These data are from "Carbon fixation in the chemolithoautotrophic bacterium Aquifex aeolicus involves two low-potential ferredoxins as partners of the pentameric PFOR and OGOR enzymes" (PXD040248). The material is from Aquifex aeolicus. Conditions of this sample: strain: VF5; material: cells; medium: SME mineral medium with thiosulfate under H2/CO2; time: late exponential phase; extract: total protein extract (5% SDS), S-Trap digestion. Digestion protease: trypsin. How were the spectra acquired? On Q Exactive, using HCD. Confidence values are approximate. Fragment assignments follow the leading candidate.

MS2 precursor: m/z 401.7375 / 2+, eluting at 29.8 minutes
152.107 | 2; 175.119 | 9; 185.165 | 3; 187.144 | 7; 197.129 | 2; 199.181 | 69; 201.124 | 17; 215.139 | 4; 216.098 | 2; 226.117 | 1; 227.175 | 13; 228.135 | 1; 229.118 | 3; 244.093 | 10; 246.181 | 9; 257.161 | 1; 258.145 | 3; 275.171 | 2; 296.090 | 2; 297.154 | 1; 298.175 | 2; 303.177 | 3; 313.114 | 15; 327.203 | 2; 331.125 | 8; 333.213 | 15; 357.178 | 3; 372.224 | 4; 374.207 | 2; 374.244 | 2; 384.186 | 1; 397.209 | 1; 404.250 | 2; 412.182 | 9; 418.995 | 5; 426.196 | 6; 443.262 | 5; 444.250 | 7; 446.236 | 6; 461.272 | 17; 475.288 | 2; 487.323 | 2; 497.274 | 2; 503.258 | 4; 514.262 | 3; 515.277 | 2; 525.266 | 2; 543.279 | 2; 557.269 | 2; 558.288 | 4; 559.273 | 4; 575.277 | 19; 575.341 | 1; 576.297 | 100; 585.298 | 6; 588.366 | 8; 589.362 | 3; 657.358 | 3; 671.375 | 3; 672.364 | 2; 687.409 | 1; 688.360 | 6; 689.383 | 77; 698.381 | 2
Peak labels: {"246.181": "y2+ +VK", "333.213": "y3+ +S", "461.272": "y4+ +Q", "576.297": "y5+ +D", "689.383": "y6+ +L", "227.175": "b2+ +LL", "443.262": "y4-H2O+", "444.250": "y4-NH3+", "558.288": "y5-H2O+", "559.273": "y5-NH3+", "671.375": "y6-H2O+", "199.181": "a2+", "201.124": "internal LD-CO", "216.098": "internal QS", "229.118": "internal LD", "244.093": "internal DQ", "313.114": "internal DQS-H2O", "331.125": "internal DQS", "357.178": "internal LDQ"}
Top hit: LLDQSVK
Conf.: firm, 99%
Mods: none | Mass error: +1.0 ppm | Intensity explained: 71% | Bonds covered: 5 of 6 | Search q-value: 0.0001 | From protein: Small ribosomal subunit protein uS10 (rpsJ, O66430) | Residues: 17-23 | Organism: Aquifex aeolicus | Observed mass: 801.460 Da | Order taken from the database: V6-K7